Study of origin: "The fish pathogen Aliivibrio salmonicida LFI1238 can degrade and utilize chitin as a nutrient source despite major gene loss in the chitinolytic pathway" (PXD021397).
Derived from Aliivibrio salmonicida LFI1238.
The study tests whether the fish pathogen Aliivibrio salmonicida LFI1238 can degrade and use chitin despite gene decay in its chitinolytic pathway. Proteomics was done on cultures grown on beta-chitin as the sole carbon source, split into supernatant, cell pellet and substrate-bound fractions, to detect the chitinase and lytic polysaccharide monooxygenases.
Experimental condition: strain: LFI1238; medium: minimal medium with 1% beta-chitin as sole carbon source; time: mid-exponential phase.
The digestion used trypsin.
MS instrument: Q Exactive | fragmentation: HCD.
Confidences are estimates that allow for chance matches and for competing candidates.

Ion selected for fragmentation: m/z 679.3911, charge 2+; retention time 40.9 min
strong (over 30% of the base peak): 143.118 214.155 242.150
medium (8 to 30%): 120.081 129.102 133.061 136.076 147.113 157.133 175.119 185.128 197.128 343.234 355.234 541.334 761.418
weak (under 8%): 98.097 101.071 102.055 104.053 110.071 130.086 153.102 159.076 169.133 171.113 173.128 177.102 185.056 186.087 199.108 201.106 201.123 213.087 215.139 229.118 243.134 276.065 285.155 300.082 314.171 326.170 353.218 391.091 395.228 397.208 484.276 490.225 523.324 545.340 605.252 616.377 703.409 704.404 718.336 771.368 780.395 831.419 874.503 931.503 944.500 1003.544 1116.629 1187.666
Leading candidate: [+57.0215]-IALEIGYPTPVK [85%]
Modifications: carbamidomethylation on the N-terminus
Molecular formula: C64H104N14O18
Monoisotopic mass: 1356.7653 Da
Error: +1.7 ppm
Explained intensity: 71%
Bond coverage: 9 of 11
Source protein: Putrescine-binding periplasmic protein (potD, B6ELV1)
Position in protein: 286-297
Peak annotations:
102.055 immonium E
129.102 y1-18
130.086 y1-17
136.076 immonium Y
143.118 a1
147.113 y1
157.133 int(AL-28)
169.133 int(PV-28)
171.113 b1
185.128 int(AL)
197.128 int(PV)
199.108 int(PT)
214.155 a2
215.139 int(LE-28)
242.150 b2
243.134 int(LE)
314.171 int(ALE)
343.234 y3
355.234 b3
395.228 int(PTPV)
484.276 b4
523.324 y5-18
541.334 y5
704.404 y6
761.418 y7
874.503 y8
1003.544 y9
1116.629 y10
1187.666 y11